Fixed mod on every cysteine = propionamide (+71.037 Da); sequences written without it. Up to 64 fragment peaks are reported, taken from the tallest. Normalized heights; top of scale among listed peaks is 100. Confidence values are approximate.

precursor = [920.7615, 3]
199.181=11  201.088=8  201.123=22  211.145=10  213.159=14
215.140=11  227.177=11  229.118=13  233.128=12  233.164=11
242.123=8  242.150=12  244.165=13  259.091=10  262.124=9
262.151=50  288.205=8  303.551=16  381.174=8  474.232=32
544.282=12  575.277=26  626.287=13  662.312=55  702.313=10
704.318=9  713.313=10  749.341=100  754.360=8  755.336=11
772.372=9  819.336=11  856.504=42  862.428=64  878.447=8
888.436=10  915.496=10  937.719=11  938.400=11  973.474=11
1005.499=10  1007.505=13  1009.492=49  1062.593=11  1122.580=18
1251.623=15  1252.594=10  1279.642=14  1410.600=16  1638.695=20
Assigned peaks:
y2 +SR 262.151
y4 +PD 474.232
y5 +T 575.277
y6 +S 662.312
y7 +S 749.341
y8 +I 862.428
y9 +F 1009.492
y10 +L 1122.580
y11 +E 1251.623
b9 938.400
b13 1410.600
b15 +VE 1638.695
b7-H2O 704.318
b8-H2O 819.336
internal-IS 201.123
internal-LD 229.118
Best hit: GTFGDMLDTPDPYVELFISSTPDSR (confidence 90%)
PTMs: none
Precursor mass error: -0.3 ppm
Bonds covered: 11 of 24
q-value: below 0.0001
Protein match: Cytosolic phospholipase A2 (PLA2G4A, A4IFJ5)
Protein positions: 33-57
Observed mass: 2759.263 Da

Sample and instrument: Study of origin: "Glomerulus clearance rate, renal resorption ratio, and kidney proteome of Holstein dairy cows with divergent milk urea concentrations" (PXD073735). The material is from Bos taurus. Experimental condition: strain: German Holstein; material: kidney cortex and medulla; medium: total mixed ration, 15% crude protein. Digest: trypsin. The data come from Q Exactive HF.